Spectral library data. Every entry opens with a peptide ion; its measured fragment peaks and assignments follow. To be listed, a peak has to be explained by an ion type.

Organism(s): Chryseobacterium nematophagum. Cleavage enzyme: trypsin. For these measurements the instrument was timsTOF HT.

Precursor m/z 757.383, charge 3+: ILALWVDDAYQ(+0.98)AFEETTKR
298.212  146 (b3)
371.210  47 (internal ALW)
597.373  107 (b5)
634.347  73 (y5)
637.308  62 (y10^2+)
696.445  43 (b6)
763.399  135 (y6)
910.464  92 (y7)
981.498  149 (y8)
1110.541  163 (y9)
1273.603  88 (y10)
1344.644  65 (y11)
1459.677  50 (y12)
1574.700  393 (y13)
1673.770  685 (y14)
1841.832  75 (y15-18)
1859.845  1000 (y15)
1972.932  430 (y16)
2043.974  892 (y17)
2157.063  195 (y18)
Match confidence: confident

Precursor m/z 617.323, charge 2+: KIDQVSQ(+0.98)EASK
584.340  21 (b5)
608.317  37 (p-18^2+)
608.809  33 (p-17^2+)
632.290  21 (y6-18)
650.297  83 (y6)
749.373  53 (y7)
800.418  42 (b7)
860.414  19 (y8-17)
877.425  76 (y8)
929.468  32 (b8)
992.455  161 (y9)
1000.491  30 (b9)
1087.530  21 (b10)
1105.532  41 (y10)
1233.634  1000 (p)
Match confidence: confident

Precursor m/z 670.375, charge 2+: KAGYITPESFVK
392.227  18 (a4)
420.225  23 (b4)
480.288  42 (y4)
533.312  34 (b5)
560.270  15 (internal PESFV)
634.357  81 (b6)
661.361  43 (p-18^2+)
661.854  79 (p-17^2+)
688.355  18 (y6-18)
706.380  175 (y6)
807.422  72 (y7)
860.453  35 (b8)
920.513  70 (y8)
929.470  35 (b9-18)
947.484  20 (b9)
1066.561  25 (y9-17)
1083.570  32 (y9)
1094.555  70 (b10)
1140.608  20 (y10)
1193.608  25 (b11)
1211.632  127 (y11)
1339.732  1000 (p)
Match confidence: confident